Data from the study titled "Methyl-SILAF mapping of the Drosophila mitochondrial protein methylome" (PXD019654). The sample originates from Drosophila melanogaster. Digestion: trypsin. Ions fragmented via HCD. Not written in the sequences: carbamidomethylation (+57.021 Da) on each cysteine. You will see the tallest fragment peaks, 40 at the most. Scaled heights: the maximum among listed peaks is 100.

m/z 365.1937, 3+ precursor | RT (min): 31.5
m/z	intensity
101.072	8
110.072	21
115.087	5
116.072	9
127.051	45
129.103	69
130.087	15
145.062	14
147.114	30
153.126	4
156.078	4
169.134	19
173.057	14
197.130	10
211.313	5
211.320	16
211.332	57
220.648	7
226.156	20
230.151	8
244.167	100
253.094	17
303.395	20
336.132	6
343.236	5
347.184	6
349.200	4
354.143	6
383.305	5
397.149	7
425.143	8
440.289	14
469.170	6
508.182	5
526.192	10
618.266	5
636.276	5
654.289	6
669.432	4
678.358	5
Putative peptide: GDDHTKPVPK - 99%
Mods: none
Chemical formula: C47H76N14O16
Calculated monoisotopic mass: 1092.5564 Da
Bond coverage: 7 of 9
Protein match: Citrate transport protein (sea, Q7KSQ0)
Protein positions: 219-228
Organism: Drosophila melanogaster
Stretches of unproven order: G1-D2, D3-H4
Interpreted peaks:
101.072	8	none
110.072	21	imm H
115.087	5	none
116.072	9	none
127.051	45	none
129.103	69	y1-H2O+
130.087	15	y1-NH3+
145.062	14	a2+
147.114	30	y1+
153.126	4	none
156.078	4	none
169.134	19	internal PV-CO
173.057	14	b2+
197.130	10	internal PV
211.313	5	none
211.320	16	none
211.332	57	none
220.648	7	y4++
226.156	20	y2-H2O+
230.151	8	internal TK
244.167	100	y2+
253.094	17	internal DH
303.395	20	none
336.132	6	internal DHT-H2O
343.236	5	y3+
347.184	6	none
349.200	4	none
354.143	6	internal DHT
383.305	5	none
397.149	7	a4+
425.143	8	b4+
440.289	14	y4+
469.170	6	internal DDHT
508.182	5	b5-H2O+
526.192	10	b5+
618.266	5	none
636.276	5	b6-H2O+
654.289	6	b6+
669.432	4	y6+
678.358	5	none